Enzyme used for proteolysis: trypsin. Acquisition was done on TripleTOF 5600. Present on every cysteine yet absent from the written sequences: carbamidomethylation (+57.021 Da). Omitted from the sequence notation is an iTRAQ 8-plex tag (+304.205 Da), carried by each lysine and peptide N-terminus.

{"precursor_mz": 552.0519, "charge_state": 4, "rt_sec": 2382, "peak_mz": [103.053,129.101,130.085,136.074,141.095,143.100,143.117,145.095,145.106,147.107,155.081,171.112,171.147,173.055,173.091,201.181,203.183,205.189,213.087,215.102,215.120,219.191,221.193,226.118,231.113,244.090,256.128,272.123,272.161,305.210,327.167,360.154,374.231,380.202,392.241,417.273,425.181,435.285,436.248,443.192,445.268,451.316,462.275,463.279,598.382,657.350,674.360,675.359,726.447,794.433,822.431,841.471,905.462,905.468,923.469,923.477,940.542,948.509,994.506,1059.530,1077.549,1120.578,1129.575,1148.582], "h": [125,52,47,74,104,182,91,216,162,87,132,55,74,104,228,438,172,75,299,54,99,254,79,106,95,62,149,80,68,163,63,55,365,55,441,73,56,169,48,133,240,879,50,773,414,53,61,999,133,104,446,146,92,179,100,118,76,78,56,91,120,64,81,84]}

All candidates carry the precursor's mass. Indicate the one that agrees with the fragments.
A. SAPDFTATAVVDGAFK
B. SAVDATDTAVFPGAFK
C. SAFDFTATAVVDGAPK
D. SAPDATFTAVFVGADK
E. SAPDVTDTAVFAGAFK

A.

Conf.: 0.99
Peak identities: 675.359: b(4); 451.316: y(1); 463.279: b(2); 822.431: b(5); 392.241: b(1); 598.382: y(2); 213.087: PD internal; 445.268: b(2)-18; 173.091: TA internal; 145.095: TA-28 internal; 905.468: b(6)-18; 435.285: a(2); 305.210: cleaved tag; 841.471: y(5); 726.447: y(4); 155.081: TA-18 internal; 1077.549: b(8)-18; 923.477: b(6); 173.055: DG internal; 794.433: a(5); 143.117: AV-28 internal; 1148.582: b(9)-18; 272.123: VDG internal; 940.542: y(6); 272.161: TAV internal; 244.090: DGA internal; 994.506: b(7); 360.154: PDF internal; 171.112: AV internal; 215.102: VD internal; 657.350: b(4)-18